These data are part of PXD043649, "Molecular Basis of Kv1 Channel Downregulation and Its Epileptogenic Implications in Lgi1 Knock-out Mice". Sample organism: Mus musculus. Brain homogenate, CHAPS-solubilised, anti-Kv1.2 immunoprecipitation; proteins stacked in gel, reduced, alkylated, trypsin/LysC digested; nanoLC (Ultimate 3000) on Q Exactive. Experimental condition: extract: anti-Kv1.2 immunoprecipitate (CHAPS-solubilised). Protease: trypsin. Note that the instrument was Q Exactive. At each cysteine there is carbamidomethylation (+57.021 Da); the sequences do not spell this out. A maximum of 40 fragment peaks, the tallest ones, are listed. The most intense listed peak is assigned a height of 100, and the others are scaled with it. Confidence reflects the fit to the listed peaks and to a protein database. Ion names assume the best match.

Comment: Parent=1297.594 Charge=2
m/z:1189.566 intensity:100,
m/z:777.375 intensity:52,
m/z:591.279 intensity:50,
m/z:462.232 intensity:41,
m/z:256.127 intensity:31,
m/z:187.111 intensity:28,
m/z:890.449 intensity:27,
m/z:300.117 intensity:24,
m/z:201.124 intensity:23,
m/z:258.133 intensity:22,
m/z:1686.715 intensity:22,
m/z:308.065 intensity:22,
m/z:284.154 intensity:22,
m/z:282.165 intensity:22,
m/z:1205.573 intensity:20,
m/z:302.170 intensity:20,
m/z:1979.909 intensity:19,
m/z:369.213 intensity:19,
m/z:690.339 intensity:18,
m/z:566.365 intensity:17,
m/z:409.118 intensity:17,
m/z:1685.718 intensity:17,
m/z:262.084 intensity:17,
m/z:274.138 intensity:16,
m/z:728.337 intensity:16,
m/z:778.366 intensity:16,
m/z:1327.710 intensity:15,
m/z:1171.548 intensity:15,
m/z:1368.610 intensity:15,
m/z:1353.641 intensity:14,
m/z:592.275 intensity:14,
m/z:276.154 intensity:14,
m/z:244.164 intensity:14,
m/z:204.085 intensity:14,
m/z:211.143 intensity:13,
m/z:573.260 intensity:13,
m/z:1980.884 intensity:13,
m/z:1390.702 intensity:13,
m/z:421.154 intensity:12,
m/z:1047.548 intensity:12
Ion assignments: none made
Top hit: unidentified
Measured neutral mass: 2593.173 Da